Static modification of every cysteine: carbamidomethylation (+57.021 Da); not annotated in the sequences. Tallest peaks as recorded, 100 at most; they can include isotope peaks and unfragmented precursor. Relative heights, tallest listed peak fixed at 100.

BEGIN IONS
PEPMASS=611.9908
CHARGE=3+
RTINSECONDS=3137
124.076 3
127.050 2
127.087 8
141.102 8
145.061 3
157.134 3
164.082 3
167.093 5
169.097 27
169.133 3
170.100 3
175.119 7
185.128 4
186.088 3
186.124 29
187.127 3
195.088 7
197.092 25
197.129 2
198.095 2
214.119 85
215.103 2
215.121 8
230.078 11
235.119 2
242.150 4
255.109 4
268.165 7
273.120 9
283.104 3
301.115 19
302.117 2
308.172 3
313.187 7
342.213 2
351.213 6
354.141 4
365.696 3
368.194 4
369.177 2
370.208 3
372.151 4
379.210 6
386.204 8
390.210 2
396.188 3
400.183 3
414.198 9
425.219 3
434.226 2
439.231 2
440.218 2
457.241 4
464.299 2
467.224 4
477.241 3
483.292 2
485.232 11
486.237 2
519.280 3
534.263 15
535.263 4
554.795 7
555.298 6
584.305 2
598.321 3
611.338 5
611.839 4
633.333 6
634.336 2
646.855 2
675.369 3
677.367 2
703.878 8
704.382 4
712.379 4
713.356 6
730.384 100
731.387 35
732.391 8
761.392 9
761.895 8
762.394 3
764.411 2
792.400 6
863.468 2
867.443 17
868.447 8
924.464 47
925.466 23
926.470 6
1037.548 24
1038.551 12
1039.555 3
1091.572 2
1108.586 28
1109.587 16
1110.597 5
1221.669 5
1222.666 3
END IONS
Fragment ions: {"175.119": "y1", "396.188": "b5-H2O", "414.198": "b5", "519.280": "y9 2+", "554.795": "y10 2+", "555.298": "y10 2+ isotope", "584.305": "b7", "924.464": "y8", "925.466": "y8 isotope", "926.470": "y8 2nd isotope", "1037.548": "y9", "1038.551": "y9 isotope", "1039.555": "y9 2nd isotope", "1091.572": "y10-NH3", "1108.586": "y10", "1109.587": "y10 isotope", "1110.597": "y10 2nd isotope"}
Match: SSAPAVAAAALPSTTYTVR, very low
Precursor neutral mass: 1832.951 Da

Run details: Peptides were generated by digestion with trypsin. The instrument in this experiment was Q Exactive; ions were fragmented by HCD.